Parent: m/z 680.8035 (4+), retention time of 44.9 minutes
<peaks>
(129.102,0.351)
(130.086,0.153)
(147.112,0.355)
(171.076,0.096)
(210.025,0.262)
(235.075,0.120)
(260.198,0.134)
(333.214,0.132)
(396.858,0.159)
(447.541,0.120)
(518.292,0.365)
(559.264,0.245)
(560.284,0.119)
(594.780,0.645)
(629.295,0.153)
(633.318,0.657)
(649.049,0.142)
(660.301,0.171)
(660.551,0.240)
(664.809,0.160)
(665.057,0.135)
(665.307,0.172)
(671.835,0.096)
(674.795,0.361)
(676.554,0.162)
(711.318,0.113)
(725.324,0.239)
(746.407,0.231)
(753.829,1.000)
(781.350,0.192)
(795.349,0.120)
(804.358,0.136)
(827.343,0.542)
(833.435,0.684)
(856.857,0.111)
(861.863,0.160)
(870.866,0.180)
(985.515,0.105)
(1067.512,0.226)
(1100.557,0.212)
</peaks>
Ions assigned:
  147.112 y1
  333.214 y3
  518.292 y5
  633.318 y6
  746.407 y7
  833.435 y8
  1067.512 y10
  559.264 b11++
  594.780 b12++
  396.858 b12+++
  674.795 b13++
  725.324 b14++
  753.829 b15++
  827.343 b16++
  870.866 b17++
  129.102 y1-H2O
  130.086 y1-NH3
  861.863 b17-H2O++
  676.554 p-NH3++++
  235.075 int. M[+15.9949]S
Putative peptide: GRSGGSEGRC[+57.0215]LAC[+57.0215]TGM[+15.9949]SM[+15.9949]SLDGQSVK [99%]
Modifications: carbamidomethylation on C10, carbamidomethylation on C13, oxidation on M16 and oxidation on M18; Formula: C103H178N36O42S4; Monoisotopic mass: 2719.1782 Da; Mass error: +2.5 ppm; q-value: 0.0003; Source protein: Disks large-associated protein 3 (DLGAP3, O95886); Taxon: Homo sapiens; Measured neutral mass: 2719.185 Da; Stretches of unproven order: G1-L11, G22-Q23, S24-V25

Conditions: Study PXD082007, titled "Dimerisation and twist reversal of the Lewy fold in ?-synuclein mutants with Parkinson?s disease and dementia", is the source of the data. The sample comes from Homo sapiens. Conditions of this sample: material: brain; extract: sarkosyl-insoluble fraction; clinical group: Parkinson's disease; method: label-free LC-MS/MS, Q Exactive Plus. enzyme=trypsin. MS2 fragmentation method: HCD.